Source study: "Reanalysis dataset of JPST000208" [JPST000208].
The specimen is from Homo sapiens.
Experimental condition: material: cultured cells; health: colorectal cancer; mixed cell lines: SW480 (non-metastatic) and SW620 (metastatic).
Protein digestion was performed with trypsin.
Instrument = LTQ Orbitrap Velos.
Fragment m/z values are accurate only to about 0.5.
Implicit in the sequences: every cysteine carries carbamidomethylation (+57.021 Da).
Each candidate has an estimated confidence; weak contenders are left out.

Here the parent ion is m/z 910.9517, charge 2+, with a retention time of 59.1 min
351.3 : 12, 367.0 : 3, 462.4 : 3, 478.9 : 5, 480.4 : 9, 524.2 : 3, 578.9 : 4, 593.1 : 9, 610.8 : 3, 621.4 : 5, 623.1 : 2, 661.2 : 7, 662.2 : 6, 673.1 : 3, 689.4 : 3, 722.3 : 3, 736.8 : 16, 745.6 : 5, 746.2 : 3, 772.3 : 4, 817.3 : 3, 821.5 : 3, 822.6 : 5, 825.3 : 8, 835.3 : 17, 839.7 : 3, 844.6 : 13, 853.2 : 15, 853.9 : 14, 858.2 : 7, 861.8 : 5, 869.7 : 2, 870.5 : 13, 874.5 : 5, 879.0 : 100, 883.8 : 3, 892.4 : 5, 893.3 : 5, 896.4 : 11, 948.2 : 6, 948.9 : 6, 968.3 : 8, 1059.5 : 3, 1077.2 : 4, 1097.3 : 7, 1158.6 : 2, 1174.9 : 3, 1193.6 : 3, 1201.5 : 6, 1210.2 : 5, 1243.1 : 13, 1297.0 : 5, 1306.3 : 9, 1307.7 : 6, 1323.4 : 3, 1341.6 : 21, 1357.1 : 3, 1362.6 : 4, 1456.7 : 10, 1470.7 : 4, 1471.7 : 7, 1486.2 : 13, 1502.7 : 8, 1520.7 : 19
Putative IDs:
- DGKTLNDELEIIEGM[Oxidation]K [99%]
Modified residues: oxidation on M15
Theoretical neutral mass: 1819.8873 Da
Precursor mass error: +0.8 ppm
Bonds covered: 7 of 15
Protein: 60 kDa heat shock protein, mitochondrial (HSPD1, P10809)
Residues: 203-218
Observed mass: 1819.889 Da
Residues the ladder does not order: G2-K3, T4-L5, N6-L9, E10-I11, G14-K16
Peak annotations:
351.3 : 12 [y3], 367.0 : 3 [?], 462.4 : 3 [?], 478.9 : 5 [?], 480.4 : 9 [y4], 524.2 : 3 [?], 578.9 : 4 [?], 593.1 : 9 [y5], 610.8 : 3 [?], 621.4 : 5 [?], 623.1 : 2 [?], 661.2 : 7 [?], 662.2 : 6 [?], 673.1 : 3 [?], 689.4 : 3 [y6-NH3], 722.3 : 3 [?], 736.8 : 16 [?], 745.6 : 5 [?], 746.2 : 3 [?], 772.3 : 4 [?], 817.3 : 3 [y7-H2O], 821.5 : 3 [?], 822.6 : 5 [?], 825.3 : 8 [?], 835.3 : 17 [y7], 839.7 : 3 [?], 844.6 : 13 [y15-H2O(2+)], 853.2 : 15 [y15(2+)], 853.9 : 14 [?], 858.2 : 7 [?], 861.8 : 5 [?], 869.7 : 2 [?], 870.5 : 13 [?], 874.5 : 5 [?], 879.0 : 100 [?], 883.8 : 3 [?], 892.4 : 5 [?], 893.3 : 5 [?], 896.4 : 11 [?], 948.2 : 6 [?], 948.9 : 6 [?], 968.3 : 8 [b9-H2O], 1059.5 : 3 [y9-H2O], 1077.2 : 4 [?], 1097.3 : 7 [?], 1158.6 : 2 [?], 1174.9 : 3 [?], 1193.6 : 3 [?], 1201.5 : 6 [?], 1210.2 : 5 [?], 1243.1 : 13 [?], 1297.0 : 5 [?], 1306.3 : 9 [y11], 1307.7 : 6 [?], 1323.4 : 3 [?], 1341.6 : 21 [b12], 1357.1 : 3 [?], 1362.6 : 4 [?], 1456.7 : 10 [?], 1470.7 : 4 [b13], 1471.7 : 7 [?], 1486.2 : 13 [?], 1502.7 : 8 [y13-H2O], 1520.7 : 19 [y13]